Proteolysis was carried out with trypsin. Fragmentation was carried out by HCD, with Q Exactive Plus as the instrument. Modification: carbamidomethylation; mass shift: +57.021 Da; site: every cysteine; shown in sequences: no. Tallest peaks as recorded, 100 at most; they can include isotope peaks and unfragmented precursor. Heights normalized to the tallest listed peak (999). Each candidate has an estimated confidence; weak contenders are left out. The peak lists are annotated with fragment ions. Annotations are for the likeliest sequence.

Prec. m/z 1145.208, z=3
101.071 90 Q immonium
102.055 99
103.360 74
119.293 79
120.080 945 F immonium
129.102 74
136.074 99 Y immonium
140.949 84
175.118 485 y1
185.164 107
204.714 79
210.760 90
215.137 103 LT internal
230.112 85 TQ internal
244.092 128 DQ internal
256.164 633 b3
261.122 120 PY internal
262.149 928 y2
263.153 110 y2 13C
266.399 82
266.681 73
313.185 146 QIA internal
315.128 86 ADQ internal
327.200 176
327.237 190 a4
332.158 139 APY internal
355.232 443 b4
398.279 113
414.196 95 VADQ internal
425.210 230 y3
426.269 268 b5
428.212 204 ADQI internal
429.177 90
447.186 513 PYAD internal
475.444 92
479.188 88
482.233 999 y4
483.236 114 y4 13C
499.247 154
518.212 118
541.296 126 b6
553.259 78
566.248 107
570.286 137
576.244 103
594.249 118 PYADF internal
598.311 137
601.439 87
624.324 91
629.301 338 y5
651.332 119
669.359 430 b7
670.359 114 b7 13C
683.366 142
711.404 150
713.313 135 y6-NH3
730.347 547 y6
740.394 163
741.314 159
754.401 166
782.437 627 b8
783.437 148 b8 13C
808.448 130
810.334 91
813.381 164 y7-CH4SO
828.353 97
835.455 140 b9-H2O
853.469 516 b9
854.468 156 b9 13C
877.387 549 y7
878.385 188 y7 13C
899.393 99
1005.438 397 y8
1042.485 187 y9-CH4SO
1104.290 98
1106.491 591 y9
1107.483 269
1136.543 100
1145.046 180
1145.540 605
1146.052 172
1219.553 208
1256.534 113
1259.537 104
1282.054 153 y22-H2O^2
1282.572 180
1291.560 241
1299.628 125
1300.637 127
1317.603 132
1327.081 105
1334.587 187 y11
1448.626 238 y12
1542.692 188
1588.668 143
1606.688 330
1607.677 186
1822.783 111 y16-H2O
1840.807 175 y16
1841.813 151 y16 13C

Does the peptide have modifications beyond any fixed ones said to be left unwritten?
Yes, it carries oxidation on M25.

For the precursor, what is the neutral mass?
3432.602 Da; that is (m/z − 1.00728) times 3.

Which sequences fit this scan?
AALVADQIAPYADFFSFGTNDLTQM[Oxidation]TFGYSR [0.99]